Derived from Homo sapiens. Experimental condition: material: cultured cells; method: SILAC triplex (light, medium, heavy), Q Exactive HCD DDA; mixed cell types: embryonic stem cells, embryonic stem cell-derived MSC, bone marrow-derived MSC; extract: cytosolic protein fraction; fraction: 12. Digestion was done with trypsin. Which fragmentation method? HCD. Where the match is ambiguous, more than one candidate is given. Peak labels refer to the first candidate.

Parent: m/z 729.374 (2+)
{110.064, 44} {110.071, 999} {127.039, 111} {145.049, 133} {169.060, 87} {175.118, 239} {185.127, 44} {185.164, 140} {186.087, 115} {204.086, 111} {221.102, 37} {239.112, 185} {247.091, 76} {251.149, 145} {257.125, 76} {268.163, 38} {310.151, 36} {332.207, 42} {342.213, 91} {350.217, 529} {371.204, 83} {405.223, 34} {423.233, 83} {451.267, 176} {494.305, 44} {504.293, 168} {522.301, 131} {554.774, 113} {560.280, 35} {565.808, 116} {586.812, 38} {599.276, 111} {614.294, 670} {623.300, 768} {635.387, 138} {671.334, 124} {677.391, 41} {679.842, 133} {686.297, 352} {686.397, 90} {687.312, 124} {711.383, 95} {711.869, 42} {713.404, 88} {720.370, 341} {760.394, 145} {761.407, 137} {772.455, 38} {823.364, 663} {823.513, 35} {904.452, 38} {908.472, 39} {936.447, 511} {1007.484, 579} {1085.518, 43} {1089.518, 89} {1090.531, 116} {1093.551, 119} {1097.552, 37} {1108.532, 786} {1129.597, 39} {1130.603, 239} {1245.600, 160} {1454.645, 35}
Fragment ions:
175.118 → y1
599.276 → y5
686.297 → y6
823.364 → y7
936.447 → y8
1007.484 → y9
1108.532 → y10
554.774 → y10++
1245.600 → y11
623.300 → y11++
679.842 → y12++
350.217 → b3
451.267 → b4
522.301 → b5
635.387 → b6
772.455 → b7
1090.531 → y10-H2O
614.294 → y11-H2O++
671.334 → y12-NH3++
332.207 → b3-H2O
504.293 → b5-H2O
185.164 → a2
494.305 → a5
720.370 → parent-H2O++
185.127 → int(AL)
221.102 → int(HT-H2O)
239.112 → int(HT)
251.149 → int(LH)
310.151 → int(HTA)
423.233 → int(LHTA)
110.071 → imm H
Plausible peptides: {"VLHTALHSSSSYR": "very high, 99%"}
Formula: C63H100N20O20
Theoretical neutral mass: 1456.7423 Da
Matched intensity: 76%
From protein: Ubiquitin-like protein 7 (UBL7, Q96S82)
Observed mass: 1456.733 Da
Residues the ladder does not order: S9-Y12